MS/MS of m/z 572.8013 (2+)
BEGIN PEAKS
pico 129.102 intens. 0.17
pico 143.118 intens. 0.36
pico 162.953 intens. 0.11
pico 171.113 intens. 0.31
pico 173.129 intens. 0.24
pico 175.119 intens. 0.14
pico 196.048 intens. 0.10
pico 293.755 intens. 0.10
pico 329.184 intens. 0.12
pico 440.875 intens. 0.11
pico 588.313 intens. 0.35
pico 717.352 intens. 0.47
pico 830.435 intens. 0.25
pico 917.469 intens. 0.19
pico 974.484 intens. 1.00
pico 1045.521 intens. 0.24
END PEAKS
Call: VAGSLENAIDR (very strong, 99%)
Molecular formula: C47H81N15O18
Calculated monoisotopic mass: 1143.5884 Da
Error: -0.3 ppm
Share of listed intensity explained: 81%
From protein: Lactate utilization protein (CPZ25_015360, A0A4P9CAM1)
Organism: Eubacterium maltosivorans
Measured neutral mass: 1143.588 Da
Fragment matches: y9 (974.484) | y6 (717.352) | a2 (143.118) | y5 (588.313) | b2 (171.113) | y7 (830.435) | y10 (1045.521) | y8 (917.469) | y1 (175.119) | int(AGSL) (329.184)

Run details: The sample was taken from Eubacterium maltosivorans. Digested with trypsin. Instrument: Orbitrap Exploris 480 (fragmentation by HCD).